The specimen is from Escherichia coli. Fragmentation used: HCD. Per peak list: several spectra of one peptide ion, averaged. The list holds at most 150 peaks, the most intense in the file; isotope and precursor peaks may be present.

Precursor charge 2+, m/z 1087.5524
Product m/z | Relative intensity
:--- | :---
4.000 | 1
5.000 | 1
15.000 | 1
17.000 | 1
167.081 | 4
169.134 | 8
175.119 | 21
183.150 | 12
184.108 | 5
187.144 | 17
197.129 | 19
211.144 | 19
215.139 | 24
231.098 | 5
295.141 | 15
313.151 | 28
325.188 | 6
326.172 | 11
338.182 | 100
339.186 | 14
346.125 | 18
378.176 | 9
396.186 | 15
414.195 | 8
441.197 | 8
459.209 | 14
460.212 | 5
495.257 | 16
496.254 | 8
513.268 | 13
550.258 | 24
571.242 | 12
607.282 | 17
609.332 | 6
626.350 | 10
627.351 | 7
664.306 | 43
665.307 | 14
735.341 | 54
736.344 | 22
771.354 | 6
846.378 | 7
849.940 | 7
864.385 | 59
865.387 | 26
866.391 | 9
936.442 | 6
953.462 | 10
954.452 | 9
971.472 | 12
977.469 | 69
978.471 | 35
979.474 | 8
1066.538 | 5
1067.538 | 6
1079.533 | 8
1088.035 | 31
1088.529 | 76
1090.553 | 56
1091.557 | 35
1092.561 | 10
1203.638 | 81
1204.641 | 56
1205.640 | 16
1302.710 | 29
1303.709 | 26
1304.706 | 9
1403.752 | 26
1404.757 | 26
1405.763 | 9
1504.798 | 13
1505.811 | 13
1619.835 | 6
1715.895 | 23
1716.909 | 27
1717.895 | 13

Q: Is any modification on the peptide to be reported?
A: No.

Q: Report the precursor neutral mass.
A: 2173.090 Da, which is the difference m/z − 1.00728 multiplied by 2.

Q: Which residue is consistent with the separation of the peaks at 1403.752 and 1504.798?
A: Between the peaks lies a gap of 101.046, matching threonine (T), for which the residue mass is 101.048.

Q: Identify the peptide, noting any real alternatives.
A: LTEDPNTTVLLLEAGGPDYR
Reliability: 0.99

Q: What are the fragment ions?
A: 175.119 -> y1 +R, 338.182 -> y2 +Y, 550.258 -> y4 +PD, 607.282 -> y5 +G, 664.306 -> y6 +G, 735.341 -> y7 +A, 864.385 -> y8 +E, 977.469 -> y9 +L, 1090.553 -> y10 +L, 1203.638 -> y11 +L, 1302.710 -> y12 +V, 1403.752 -> y13 +T, 1504.798 -> y14 +T, 1715.895 -> y16 +PN, 215.139 -> b2 +LT, 459.209 -> b4 +ED, 771.354 -> b7 +PNT, 971.472 -> b9 +TV, 846.378 -> y8-18, 849.940 -> y16-17(2+), 197.129 -> b2-18, 326.172 -> b3-18, 441.197 -> b4-18, 953.462 -> b9-18, 1066.538 -> b10-18, 187.144 -> a2, 231.098 -> internal TE, 295.141 -> internal PNT-18, 313.151 -> internal PNT, 346.125 -> internal TED, 414.195 -> internal PNTT, 513.268 -> internal PNTTV, 626.350 -> internal PNTTVL, 339.186 -> y2 isotope, 460.212 -> b4 isotope, 627.351 -> internal PNTTVL isotope, 665.307 -> y6 isotope, 736.344 -> y7 isotope, 865.387 -> y8 isotope, 866.391 -> y8 2nd isotope, 954.452 -> b9-18 isotope, 978.471 -> y9 isotope, 979.474 -> y9 2nd isotope, 1067.538 -> b10-18 isotope, 1091.557 -> y10 isotope, 1092.561 -> y10 2nd isotope, 1204.641 -> y11 isotope, 1205.640 -> y11 2nd isotope, 1303.709 -> y12 isotope, 1304.706 -> y12 2nd isotope, 1404.757 -> y13 isotope, 1405.763 -> y13 2nd isotope, 1505.811 -> y14 isotope, 1716.909 -> y16 isotope, 1717.895 -> y16 2nd isotope

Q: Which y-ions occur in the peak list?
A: y1, y2, y4, y5, y6, y7, y8, y9, y10, y11, y12, y13, y14 and y16.

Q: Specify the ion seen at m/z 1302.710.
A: m/z 1302.710 is assigned as y12, that is, the last 12 residues (VLLLEAGGPDYR), charge 1+.

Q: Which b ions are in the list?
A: b2, b4, b7 and b9.